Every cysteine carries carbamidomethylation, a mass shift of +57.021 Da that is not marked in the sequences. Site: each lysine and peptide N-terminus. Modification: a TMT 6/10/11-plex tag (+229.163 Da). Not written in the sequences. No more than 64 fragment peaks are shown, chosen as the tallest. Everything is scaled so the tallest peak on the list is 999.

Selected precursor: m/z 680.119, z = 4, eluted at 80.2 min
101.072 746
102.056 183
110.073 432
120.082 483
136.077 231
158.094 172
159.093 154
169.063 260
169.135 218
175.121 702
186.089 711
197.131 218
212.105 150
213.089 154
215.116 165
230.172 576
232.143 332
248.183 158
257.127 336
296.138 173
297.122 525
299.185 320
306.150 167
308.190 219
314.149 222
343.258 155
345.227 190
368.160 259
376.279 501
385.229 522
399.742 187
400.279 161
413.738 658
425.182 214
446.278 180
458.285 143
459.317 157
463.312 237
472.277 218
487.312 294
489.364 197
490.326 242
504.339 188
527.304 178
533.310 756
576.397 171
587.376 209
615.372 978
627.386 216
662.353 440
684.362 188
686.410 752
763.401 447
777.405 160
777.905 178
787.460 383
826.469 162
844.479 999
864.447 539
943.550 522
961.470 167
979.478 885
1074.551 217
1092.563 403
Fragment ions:
101.072	Q immonium
102.056	E immonium
158.094	y(1)-NH3
175.121	y(1)
186.089	internal-QG
215.116	y(2)-NH3
230.172	tag ion
232.143	y(2)
257.127	internal-GQA
314.149	internal-QGQ
343.258	b(1)
345.227	y(3)
400.279	b(2)
446.278	y(4)
459.317	a(3)
487.312	b(3)
533.310	y(5)
587.376	a(4)
615.372	b(4)
662.353	y(6)
686.410	b(5)
763.401	y(7)
787.460	b(6)
826.469	b(7)-H2O
844.479	b(7)
864.447	y(8)
943.550	b(8)
961.470	y(9)-H2O
979.478	y(9)
1074.551	y(10)-H2O
1092.563	y(10)
What it could be: {"LGSQATGVQGQAGQLLDTTESTLGR": "secure, 99%"}
Molecular formula: C110[13C]4H194N33[15N]O42
Calculated mass: 2716.4194 Da
Cleavages seen: 18 of 24
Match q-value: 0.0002
Protein: Laminin subunit alpha-5 (Lama5, Q61001)
Protein positions: 2252-2276
Observed mass: 2716.447 Da

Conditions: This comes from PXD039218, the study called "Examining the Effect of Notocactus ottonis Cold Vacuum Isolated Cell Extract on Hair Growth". Sample details: organism: Mus musculus; material: skin; treatment: vehicle (propylene glycol, ethanol, water); time: 1 week; fraction: 4. The proteins underwent trypsin digestion. Acquisition: HCD on Q Exactive.